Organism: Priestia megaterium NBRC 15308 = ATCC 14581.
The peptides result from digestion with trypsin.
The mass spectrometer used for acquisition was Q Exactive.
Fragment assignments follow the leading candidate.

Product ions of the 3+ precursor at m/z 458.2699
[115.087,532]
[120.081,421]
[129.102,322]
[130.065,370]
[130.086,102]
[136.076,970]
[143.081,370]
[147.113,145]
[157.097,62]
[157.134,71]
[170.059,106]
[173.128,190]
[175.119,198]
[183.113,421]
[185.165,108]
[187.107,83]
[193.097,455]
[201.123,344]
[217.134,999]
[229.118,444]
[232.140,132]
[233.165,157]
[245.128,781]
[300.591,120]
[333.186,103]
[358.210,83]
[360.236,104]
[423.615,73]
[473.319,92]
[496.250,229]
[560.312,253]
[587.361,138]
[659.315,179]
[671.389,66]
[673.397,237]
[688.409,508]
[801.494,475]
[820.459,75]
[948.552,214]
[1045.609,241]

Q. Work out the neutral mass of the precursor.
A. The expression (m/z − 1.00728) × 3 evaluates to 1371.788 Da.

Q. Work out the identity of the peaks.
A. 147.113 y1 +K, 360.236 y3 +GR, 473.319 y4 +I, 587.361 y5 +N, 688.409 y6 +T, 801.494 y7 +I, 1045.609 y9 +PF, 229.118 b2 +LD, 129.102 y1-18, 130.086 y1-17, 671.389 y6-17, 201.123 a2, 358.210 internal PFI, 120.081 imm F

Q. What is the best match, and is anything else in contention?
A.
#1 LDVPFITNIGRK [99%]

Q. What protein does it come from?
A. Precorrin-8X methylmutase family protein (BG04_5072, A0A0B6AFR6), residues 184 to 195.

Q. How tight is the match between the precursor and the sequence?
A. Theory gives m/z 458.2698; the error is then +0.3 ppm.

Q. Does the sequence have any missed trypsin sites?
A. It contains 1, located after R11.